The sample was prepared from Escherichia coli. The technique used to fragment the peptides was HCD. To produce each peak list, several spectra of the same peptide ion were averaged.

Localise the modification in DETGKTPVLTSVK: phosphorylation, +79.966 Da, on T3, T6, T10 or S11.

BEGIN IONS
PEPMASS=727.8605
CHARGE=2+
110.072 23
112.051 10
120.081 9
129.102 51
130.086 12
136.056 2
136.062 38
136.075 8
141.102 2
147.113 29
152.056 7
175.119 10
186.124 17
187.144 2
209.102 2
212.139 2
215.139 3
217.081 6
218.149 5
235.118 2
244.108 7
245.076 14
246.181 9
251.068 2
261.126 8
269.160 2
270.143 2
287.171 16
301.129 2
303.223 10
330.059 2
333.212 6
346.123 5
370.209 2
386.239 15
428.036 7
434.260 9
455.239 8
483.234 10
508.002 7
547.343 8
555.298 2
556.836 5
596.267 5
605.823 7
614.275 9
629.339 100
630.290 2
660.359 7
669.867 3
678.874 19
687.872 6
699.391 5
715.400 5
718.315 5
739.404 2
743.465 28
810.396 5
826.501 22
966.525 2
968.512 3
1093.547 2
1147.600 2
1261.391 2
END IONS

So it is T6: DETGKT[Phospho]PVLTSVK. The evidence from b3 at 346.123 and y10²⁺ at 555.298 fits T6 and not T3. Compatible with y4 at 434.260, y5 at 547.343 and y7 at 743.465: T6. Not compatible: T10. Evidence: y4 at 434.260, y5 at 547.343 and y7 at 743.465. Fits T6. Does not fit S11.

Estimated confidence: high, 99%
Peak annotations: 147.113 -> y1, 246.181 -> y2, 333.212 -> y3, 434.260 -> y4, 547.343 -> y5, 743.465 -> y7, 555.298 -> y10²⁺, 605.823 -> y11²⁺, 245.076 -> b2, 346.123 -> b3, 129.102 -> y1-H2O, 130.086 -> y1-NH3, 826.501 -> y8-H3PO4, 556.836 -> y11-H3PO4²⁺, 614.275 -> b6-H3PO4, 810.396 -> b8-H3PO4, 596.267 -> b11-H2O²⁺, 217.081 -> a2, 678.874 -> p-H3PO4²⁺, 269.160 -> int. TGK-H2O, 287.171 -> int. TGK